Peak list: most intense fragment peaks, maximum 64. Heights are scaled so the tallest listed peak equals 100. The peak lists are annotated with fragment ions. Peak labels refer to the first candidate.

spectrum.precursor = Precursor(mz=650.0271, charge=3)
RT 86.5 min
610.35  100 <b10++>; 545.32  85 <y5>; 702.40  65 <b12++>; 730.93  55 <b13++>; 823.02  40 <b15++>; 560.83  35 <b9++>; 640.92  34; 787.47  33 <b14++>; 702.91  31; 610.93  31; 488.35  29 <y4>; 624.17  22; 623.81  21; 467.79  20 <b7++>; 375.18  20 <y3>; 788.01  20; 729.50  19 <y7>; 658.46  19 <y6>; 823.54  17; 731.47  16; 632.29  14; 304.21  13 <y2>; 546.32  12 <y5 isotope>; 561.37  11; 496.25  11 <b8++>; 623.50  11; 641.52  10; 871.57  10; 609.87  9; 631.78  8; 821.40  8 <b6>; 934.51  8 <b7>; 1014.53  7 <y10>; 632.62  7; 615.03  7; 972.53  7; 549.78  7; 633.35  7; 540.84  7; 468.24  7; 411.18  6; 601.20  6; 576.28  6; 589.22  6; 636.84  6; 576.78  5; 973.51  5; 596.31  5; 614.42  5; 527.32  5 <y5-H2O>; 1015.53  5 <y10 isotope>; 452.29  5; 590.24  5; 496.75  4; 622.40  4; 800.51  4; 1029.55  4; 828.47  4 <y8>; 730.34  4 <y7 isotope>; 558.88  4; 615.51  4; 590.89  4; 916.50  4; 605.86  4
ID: (+304.21)-GTGTEALGEVALGLAER
Chance of being right: 0.99
Mods: a TMTpro tag on the N-terminus
Error: -0.1 ppm
Intensity explained: 59%
Source protein: Uncharacterized protein (KY5_4895, A0A291QEN5)
Precursor neutral mass: 1947.059 Da
Residues the ladder does not order: G1-A6, E16-R17

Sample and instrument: Organism of origin: Streptomyces formicae. Conditions of this sample: material: whole-cell biomass; medium: SFM agar; time: 5 days growth. Peptides were generated by digestion with trypsin. Tandem mass spectra were obtained on Orbitrap Eclipse by means of CID fragmentation. Fragment m/z values are accurate only to about 0.5.